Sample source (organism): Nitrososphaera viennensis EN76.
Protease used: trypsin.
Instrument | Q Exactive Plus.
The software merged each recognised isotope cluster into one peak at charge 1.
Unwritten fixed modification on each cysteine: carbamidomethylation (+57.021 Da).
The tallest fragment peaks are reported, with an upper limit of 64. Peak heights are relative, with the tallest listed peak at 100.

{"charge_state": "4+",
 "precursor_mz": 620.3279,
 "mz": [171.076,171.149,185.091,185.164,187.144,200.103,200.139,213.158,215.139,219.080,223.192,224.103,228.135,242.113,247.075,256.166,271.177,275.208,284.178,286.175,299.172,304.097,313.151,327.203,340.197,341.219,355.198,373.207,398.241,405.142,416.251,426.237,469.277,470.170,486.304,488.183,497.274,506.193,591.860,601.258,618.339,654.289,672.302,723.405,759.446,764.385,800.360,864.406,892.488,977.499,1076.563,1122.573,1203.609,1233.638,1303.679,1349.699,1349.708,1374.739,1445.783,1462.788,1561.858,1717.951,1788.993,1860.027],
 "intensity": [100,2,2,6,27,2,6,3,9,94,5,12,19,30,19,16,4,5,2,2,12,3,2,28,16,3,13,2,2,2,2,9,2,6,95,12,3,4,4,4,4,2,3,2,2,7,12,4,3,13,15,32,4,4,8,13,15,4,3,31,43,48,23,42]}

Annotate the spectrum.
{"y4": 486.304, "a2": 219.080, "y15": 1717.951, "y13": 1561.858, "y17": 1860.027, "y9": 1122.573, "y12": 1462.788, "int VLN": 327.203, "int TI-CO": 187.144, "y16": 1788.993, "int LN": 228.135, "b2": 247.075, "int PNK": 340.197, "int IAA": 256.166, "y11": 1349.708, "int AAGV": 299.172, "b9-H2O": 800.360, "b5-H2O": 488.183, "int TI": 215.139, "y6": 764.385, "int LN-CO": 200.139, "int VL-CO": 185.164, "y2": 275.208, "y10²⁺": 618.339, "b6-H2O": 601.258, "b5": 506.193, "int VL": 213.158, "b3": 304.097, "b7-H2O": 672.302, "y7": 892.488, "int LNI": 341.219, "y4-NH3": 469.277, "b4": 405.142, "int TIA": 286.175, "int GTTI": 373.207, "int AAG": 200.103}

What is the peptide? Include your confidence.
DMGTTIAAGVVLNITEKYDPNKK, 0.99

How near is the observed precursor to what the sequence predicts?
Taking 620.3282 as the calculated m/z, the error equals -0.4 ppm.

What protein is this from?
Elongation factor 1-alpha (ef1a, A0A060HQ54), residues 415 to 437.